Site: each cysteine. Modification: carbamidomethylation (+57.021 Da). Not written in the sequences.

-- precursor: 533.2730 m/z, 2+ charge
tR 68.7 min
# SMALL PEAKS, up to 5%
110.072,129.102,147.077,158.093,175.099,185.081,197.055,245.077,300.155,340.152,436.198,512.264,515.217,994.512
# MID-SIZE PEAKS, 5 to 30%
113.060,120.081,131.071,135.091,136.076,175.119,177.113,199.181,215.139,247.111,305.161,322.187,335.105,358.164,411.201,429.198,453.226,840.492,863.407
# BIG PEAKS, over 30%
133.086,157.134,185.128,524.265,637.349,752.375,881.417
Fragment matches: immonium F = 120.081, a2 = 157.134, y1-NH3 = 158.093, y1 = 175.119, b2 = 185.128, int(ED) = 245.077, int(DLA) = 300.155, y2-NH3 = 305.161, y2 = 322.187, int(LED-H2O) = 340.152, int(LED) = 358.164, b4 = 429.198, y3-NH3 = 436.198, y3 = 453.226, y4 = 524.265, y5 = 637.349, y6 = 752.375, y7-H2O = 863.407, y7 = 881.417
Proposed sequence: ALEDLAMFR [good, 95%]
Modified residues: none
Precursor mass error: -1.0 ppm
Intensity explained: 70%
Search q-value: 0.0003
Order not fixed by the main ion series: A1-L2

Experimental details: The sample was sourced from Homo sapiens. Sample details: material: laser-microdissected kidney biopsy tissue (FFPE); clinical group: idiopathic nephrotic syndrome. The sample was digested using trypsin. Fragmentation: HCD; instrument: Orbitrap Exploris 480.